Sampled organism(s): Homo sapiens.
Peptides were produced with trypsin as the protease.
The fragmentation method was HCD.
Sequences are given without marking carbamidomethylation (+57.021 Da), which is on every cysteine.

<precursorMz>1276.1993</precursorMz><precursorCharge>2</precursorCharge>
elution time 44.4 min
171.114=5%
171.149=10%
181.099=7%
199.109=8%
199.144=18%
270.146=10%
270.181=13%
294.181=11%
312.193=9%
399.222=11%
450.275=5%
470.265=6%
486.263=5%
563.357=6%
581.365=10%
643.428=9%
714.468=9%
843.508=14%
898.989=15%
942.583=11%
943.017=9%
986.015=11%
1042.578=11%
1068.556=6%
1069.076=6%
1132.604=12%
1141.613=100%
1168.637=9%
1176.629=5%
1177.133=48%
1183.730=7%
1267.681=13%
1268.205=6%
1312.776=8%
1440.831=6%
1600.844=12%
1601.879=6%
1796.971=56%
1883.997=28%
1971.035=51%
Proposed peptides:
#1 VVAPTISSPVCQEQLVEAGRLVAK	very high, 99%
Modifications: only the fixed ones
Mass error: +0.0 ppm
Bonds covered: 14 of 23
Protein: Talin-1 (TLN1, Q9Y490)
Location: 722-745
Taxon: Homo sapiens
Fragment annotation: 171.114 [int. VA]; 171.149 [a2]; 181.099 [int. PT-18]; 199.109 [int. PT]; 199.144 [b2]; 270.146 [int. APT]; 270.181 [b3]; 294.181 [int. PTI-18]; 312.193 [int. PTI]; 399.222 [int. PTIS]; 450.275 [b5-18]; 470.265 [int. EQLV]; 563.357 [b6-18]; 581.365 [b6]; 643.428 [y6]; 714.468 [y7]; 843.508 [y8]; 898.989 [y16(2+)]; 942.583 [y9]; 986.015 [y18(2+)]; 1042.578 [y19(2+)]; 1132.604 [y21-18(2+)]; 1141.613 [y21(2+)]; 1168.637 [y22-17(2+)]; 1177.133 [y22(2+)]; 1183.730 [y11]; 1267.681 [precursor-17(2+)]; 1312.776 [y12]; 1440.831 [y13]; 1600.844 [y14]; 1796.971 [y16]; 1883.997 [y17]; 1971.035 [y18]